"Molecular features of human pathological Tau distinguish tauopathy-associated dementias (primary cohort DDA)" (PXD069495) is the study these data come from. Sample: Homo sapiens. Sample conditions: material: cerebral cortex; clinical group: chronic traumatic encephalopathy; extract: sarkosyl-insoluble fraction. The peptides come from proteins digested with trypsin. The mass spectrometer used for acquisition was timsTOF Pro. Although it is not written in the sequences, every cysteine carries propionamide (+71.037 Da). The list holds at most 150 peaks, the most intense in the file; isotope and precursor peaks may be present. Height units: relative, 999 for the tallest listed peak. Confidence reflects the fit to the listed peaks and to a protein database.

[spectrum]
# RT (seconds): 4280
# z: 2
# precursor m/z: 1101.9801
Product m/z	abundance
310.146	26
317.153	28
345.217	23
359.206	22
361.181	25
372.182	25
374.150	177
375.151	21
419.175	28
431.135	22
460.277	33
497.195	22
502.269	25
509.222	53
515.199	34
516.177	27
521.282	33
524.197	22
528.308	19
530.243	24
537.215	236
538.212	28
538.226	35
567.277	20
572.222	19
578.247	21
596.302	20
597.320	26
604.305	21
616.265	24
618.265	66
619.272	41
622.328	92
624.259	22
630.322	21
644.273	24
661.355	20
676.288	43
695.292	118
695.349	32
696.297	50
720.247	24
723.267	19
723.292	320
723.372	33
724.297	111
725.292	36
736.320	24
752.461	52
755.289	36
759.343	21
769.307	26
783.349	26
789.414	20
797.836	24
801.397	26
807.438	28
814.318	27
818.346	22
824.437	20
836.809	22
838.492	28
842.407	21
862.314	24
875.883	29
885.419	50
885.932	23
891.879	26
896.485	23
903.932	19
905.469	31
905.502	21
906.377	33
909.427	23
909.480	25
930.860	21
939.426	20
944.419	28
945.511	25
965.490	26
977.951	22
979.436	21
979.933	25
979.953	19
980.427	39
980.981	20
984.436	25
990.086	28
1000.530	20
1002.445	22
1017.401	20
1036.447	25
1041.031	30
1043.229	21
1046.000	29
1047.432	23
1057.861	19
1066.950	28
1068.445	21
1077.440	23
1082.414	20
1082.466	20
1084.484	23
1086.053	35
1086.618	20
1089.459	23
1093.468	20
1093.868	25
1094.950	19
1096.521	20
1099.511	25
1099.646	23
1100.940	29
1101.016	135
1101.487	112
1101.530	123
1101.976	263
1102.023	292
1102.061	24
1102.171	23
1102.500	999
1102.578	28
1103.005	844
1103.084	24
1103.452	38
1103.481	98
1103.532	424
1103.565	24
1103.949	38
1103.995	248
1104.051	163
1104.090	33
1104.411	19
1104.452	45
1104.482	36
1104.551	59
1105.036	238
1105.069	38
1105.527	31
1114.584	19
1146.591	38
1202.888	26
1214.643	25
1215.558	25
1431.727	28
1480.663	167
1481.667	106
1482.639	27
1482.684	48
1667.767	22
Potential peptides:
* CAQYWPDQGCWTYGNIR - 90%
Modified residues: only the fixed ones
Precursor mass error: +2.0 ppm
Protein: Receptor-type tyrosine-protein phosphatase alpha (PTPRA, P18433)
Position in protein: 350-366
Protein's organism: Homo sapiens
Precursor neutral mass: 2201.946 Da
Order not shown by the fragments: C1-A2, P6-W11, Y13-R17
Peak identities:
b5: 723.292
prec^2: 1101.976
b4: 537.215
b3: 374.150
y12: 1480.663
a5: 695.292
b5 13C: 724.297
y12 13C: 1481.667
y5: 622.328
a5 13C: 696.297
y15^2 13C2: 980.427
y6: 723.372
y15^2 13C: 979.933
b3 13C: 375.151
y15^2: 979.436